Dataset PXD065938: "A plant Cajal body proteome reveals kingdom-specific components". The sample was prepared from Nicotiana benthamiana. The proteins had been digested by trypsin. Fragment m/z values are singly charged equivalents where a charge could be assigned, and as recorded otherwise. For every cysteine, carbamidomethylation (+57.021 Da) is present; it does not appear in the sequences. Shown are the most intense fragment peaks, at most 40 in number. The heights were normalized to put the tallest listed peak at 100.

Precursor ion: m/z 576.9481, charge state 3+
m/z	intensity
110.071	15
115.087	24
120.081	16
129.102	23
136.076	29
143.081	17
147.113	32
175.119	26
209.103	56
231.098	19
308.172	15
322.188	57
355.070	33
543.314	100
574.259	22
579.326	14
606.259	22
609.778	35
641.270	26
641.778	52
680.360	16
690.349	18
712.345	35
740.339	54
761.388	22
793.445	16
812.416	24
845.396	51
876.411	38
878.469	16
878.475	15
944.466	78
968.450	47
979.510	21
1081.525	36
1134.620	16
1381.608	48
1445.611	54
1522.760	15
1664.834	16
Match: AAVM[Oxidation]HDVLDAM[Oxidation]PEGIK (0.99)
Modified residues: oxidation on M4 and oxidation on M11; Monoisotopic mass: 1727.8222 Da; Error: +0.1 ppm; Cleavages seen: 8 of 15; Neutral mass: 1727.822 Da; Residues the ladder does not order: V3-D6, P12-I15
Assigned peaks: 543.314 is y5; 740.339 is b7; 968.450 is b9; 876.411 is y8; 712.345 is a7; 147.113 is y1; 641.270 is b6; 812.416 is y8-CH4SO; 115.087 is a2; 129.102 is y1-H2O; 761.388 is y7; 690.349 is y6; 143.081 is b2; 110.071 is imm H; 1522.760 is y14-CH4SO